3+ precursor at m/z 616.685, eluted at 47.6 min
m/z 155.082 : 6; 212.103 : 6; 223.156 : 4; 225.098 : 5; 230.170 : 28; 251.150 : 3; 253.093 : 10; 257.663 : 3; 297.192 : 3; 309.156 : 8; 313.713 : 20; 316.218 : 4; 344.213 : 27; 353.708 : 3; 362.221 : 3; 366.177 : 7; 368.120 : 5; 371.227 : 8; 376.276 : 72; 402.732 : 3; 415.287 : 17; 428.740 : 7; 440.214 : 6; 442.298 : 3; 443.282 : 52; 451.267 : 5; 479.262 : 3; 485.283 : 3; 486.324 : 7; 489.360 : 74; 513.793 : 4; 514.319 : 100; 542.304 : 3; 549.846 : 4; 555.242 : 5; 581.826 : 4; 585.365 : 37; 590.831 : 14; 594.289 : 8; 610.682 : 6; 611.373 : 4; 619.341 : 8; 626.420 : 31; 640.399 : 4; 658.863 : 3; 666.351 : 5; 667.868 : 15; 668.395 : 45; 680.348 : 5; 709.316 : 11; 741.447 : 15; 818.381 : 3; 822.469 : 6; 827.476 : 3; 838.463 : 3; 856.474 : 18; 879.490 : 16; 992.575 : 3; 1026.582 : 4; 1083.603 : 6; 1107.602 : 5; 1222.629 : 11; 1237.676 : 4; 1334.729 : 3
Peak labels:
y1+ +K(+229.16) 376.28
y2+ +L 489.36
y3+ +H 626.42
y3++ 313.71
y4+ +D 741.45
y4++ 371.23
y5+ +D 856.47
y5++ 428.74
y6++ +L 485.28
y7+ +G 1026.58
y7++ 513.79
y8+ +G 1083.60
y8++ 542.30
y9++ +P 590.83
y10+ +G 1237.68
y10++ 619.34
y11+ +P 1334.73
y11++ 667.87
b1+ +(+229.16)-N 344.21
b2+ +V 443.28
b3+ +A 514.32
b4+ +P 611.37
b5+ +G 668.40
b7+ +PG 822.47
b8+ +G 879.49
b9+ +L 992.58
b10+ +D 1107.60
b11+ +D 1222.63
b12++ +H 680.35
y4-H2O++ 362.22
y5-H2O+ 838.46
y9-H2O++ 581.83
y11-H2O++ 658.86
a1+ 316.22
a2+ 415.29
a3+ 486.32
a5+ 640.40
parent-H2O+++ 610.68
internal-PG 155.08
internal-GPG 212.10
internal-HL-CO 223.16
internal-DH-CO 225.10
internal-HL 251.15
internal-DH 253.09
internal-PGPG 309.16
internal-DHL 366.18
internal-DDH 368.12
internal-PGGLD 440.21
internal-PGPGGL 479.26
internal-PGGLDD 555.24
whole tag 230.17
Call: (+229.16)-NVAPGPGGLDDHLK(+229.16) - very strong, 99%
Formula: C76[13C]8H136N20[15N]2O24
Bond coverage: 13 of 13
From protein: Coatomer subunit alpha (alphaCOP, O77285)
Residues: 171-184

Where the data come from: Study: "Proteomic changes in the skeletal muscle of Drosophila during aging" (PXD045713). This one is from Drosophila melanogaster. Experimental condition: run type: fraction series; strain: w1118; material: thorax (skeletal muscle), male; mixed conditions: age 1 week and 8 weeks; fraction: 13. The enzyme used for digestion was trypsin. Fragmentation by HCD; spectra measured on Orbitrap Fusion.